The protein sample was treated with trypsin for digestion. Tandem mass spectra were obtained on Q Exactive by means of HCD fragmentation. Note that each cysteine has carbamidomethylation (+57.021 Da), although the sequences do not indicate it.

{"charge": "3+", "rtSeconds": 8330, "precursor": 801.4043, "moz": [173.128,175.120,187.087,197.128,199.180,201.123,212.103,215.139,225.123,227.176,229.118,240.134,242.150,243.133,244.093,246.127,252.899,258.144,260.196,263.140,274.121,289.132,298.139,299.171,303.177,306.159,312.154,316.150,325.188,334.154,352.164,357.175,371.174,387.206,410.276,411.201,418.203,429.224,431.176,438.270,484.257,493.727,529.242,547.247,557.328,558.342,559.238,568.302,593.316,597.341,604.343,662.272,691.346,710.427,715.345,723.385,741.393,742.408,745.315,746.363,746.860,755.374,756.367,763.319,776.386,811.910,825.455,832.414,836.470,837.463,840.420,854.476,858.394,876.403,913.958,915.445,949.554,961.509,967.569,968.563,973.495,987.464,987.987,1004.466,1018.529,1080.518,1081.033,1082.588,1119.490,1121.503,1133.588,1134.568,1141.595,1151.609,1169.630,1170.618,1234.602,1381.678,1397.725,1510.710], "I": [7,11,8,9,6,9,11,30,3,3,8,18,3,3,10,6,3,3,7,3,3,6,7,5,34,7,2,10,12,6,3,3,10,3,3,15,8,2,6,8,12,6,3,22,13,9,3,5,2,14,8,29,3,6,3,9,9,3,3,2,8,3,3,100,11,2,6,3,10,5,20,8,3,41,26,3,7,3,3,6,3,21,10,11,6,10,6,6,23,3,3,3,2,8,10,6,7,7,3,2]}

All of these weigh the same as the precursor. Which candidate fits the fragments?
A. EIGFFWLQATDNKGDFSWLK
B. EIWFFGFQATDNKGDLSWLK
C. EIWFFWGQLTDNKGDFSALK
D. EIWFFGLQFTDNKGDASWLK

The answer is EIWFFGLQFTDNKGDASWLK, option D. Ion types: b and y; matched: 7 for A, 6 for B, 5 for C and 12 for D.

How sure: 90%
What each peak is:
m/z 215.139: a2
m/z 225.123: b2-18
m/z 243.133: b2
m/z 260.196: y2
m/z 411.201: b3-18
m/z 604.343: y5
m/z 746.363: y13-18^2
m/z 746.860: y13-17^2
m/z 755.374: y13^2
m/z 776.386: y7
m/z 811.910: y14^2
m/z 840.420: y15^2
m/z 913.958: y16^2
m/z 1018.529: y9
m/z 1080.518: y18^2
m/z 1234.602: y11
m/z 1381.678: y12
Probable co-eluting peptide: EKPLCILIDSLDQLTDEDGAR, charge 3, m/z 801.07; its peaks: y1 175.120, b2 258.144, y3 303.177, y4 418.203, y5 547.247, y6 662.272, b6 741.393, y7 763.319, b7 854.476, y8 876.403, y9 1004.466, b9 1082.588, y10 1119.490, b12 1397.725